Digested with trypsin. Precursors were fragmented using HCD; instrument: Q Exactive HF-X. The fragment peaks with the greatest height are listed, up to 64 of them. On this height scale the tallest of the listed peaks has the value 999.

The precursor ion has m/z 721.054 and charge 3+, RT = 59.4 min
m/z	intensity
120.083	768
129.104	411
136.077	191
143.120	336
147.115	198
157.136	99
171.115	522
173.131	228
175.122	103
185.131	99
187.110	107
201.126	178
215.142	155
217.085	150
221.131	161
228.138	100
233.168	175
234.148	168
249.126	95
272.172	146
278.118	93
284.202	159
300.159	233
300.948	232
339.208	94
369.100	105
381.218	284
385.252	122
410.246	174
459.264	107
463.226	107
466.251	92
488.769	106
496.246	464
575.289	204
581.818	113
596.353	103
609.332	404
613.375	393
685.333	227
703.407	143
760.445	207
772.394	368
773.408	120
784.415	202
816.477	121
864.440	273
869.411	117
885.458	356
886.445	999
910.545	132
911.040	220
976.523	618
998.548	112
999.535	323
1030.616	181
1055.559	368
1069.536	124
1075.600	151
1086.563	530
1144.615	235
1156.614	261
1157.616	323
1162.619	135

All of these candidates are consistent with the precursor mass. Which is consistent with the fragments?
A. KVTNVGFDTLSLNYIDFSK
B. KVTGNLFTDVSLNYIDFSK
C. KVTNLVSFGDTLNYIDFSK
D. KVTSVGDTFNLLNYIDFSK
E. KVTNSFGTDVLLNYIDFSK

Option: B; peptide: KVTGNLFTDVSLNYIDFSK. Count the b and y ions that match: 10 for A, 13 for B, 9 for C, 9 for D and 9 for E.

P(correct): 0.99
Fragment annotation:
- 886.45: y7
- 120.08: imm F
- 976.52: b9
- 1086.56: y9
- 496.25: y4
- 129.10: y1-H2O
- 609.33: y5
- 613.38: b6
- 772.39: y6
- 999.54: y8
- 381.22: y3
- 1144.62: b11-H2O
- 173.13: internal VT-CO
- 760.45: b7
- 147.12: y1
- 136.08: imm Y
- 201.13: internal VT
- 234.15: y2
- 221.13: internal FT-CO
- 1075.60: b10
- 217.09: internal TD
- 1162.62: b11
- 1069.54: y9-NH3
- 869.41: y7-NH3
- 581.82: b11^2+
- 463.23: internal FTDV
- 187.11: internal VS
- 488.77: b9^2+
- 596.35: b6-NH3
- 228.14: internal NL
- 249.13: internal FT
- 278.12: internal NY